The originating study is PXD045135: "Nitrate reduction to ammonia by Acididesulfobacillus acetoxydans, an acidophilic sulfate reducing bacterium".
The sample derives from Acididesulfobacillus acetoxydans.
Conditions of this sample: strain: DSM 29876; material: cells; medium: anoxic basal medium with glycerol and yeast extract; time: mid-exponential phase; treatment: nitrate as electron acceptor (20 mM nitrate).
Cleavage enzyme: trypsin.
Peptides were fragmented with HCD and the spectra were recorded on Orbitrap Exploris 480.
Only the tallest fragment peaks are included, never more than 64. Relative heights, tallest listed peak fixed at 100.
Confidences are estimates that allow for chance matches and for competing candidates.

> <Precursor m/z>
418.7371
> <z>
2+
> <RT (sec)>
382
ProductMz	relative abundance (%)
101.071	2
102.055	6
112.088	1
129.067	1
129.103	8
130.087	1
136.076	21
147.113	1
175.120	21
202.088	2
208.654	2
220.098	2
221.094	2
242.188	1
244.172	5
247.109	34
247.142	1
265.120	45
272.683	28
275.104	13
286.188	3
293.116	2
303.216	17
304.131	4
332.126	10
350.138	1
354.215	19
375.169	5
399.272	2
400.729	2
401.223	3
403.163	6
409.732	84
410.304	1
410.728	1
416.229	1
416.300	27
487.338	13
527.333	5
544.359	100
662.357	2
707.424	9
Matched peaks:
m/z 101.071: int. GA-CO
m/z 102.055: a1
m/z 112.088: imm. R-NH3
m/z 129.067: int. GA
m/z 136.076: imm. Y
m/z 175.120: y1
m/z 221.094: int. YG
m/z 242.188: int. LK
m/z 244.172: y4^2
m/z 265.120: a2
m/z 272.683: y5^2
m/z 275.104: b2-H2O
m/z 286.188: y2-NH3
m/z 293.116: b2
m/z 303.216: y2
m/z 332.126: b3-H2O
m/z 350.138: b3
m/z 354.215: y6^2
m/z 399.272: y3-NH3
m/z 403.163: b4-H2O
m/z 409.732: parent-H2O^2
m/z 416.300: y3
m/z 487.338: y4
m/z 527.333: y5-NH3
m/z 544.359: y5
m/z 662.357: b6
m/z 707.424: y6
Top hit: EYGALKR
Confidence in the match: 0.99
Mods: none
Monoisotopic mass: 835.4552 Da
Precursor error: +5.3 ppm
Intensity explained: 87%
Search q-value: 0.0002
Protein match: GrpB protein (DEACI_2916, A0A8S0Y3R3)
Protein positions: 129-135
Protein's organism: Acididesulfobacillus acetoxydans
Observed mass: 835.460 Da
Order not shown by the fragments: none